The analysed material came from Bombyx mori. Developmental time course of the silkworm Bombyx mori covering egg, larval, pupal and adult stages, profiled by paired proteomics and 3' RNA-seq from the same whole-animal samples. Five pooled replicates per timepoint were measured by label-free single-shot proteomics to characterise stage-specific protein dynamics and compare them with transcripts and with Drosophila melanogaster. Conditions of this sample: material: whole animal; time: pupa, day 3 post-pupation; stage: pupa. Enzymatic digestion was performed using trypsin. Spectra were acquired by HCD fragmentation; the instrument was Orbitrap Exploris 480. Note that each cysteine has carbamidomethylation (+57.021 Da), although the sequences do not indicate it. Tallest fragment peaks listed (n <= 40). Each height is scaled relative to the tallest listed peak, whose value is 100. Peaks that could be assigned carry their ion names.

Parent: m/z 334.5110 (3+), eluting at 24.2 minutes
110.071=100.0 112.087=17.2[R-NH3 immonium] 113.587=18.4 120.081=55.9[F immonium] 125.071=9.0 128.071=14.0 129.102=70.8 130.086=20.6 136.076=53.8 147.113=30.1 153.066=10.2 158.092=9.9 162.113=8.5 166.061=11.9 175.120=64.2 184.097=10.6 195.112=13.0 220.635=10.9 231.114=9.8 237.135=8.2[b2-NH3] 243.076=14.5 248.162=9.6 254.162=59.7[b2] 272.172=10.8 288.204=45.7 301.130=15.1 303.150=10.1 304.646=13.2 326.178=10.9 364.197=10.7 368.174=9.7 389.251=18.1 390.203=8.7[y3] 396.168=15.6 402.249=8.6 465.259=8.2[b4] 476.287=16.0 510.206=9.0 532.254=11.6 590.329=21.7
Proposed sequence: RPPNFKNE
Confidence: good, 85%
Not ruled out: nothing close
Mods: none
Theoretical neutral mass: 1000.5090 Da
Error: +2.1 ppm
Matched intensity: 18%
Cleavages seen: 3 of 7
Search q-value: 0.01
Organism: Bombyx mori
Measured neutral mass: 1000.511 Da
Order not shown by the fragments: R1-P2, P3-N4, K6-E8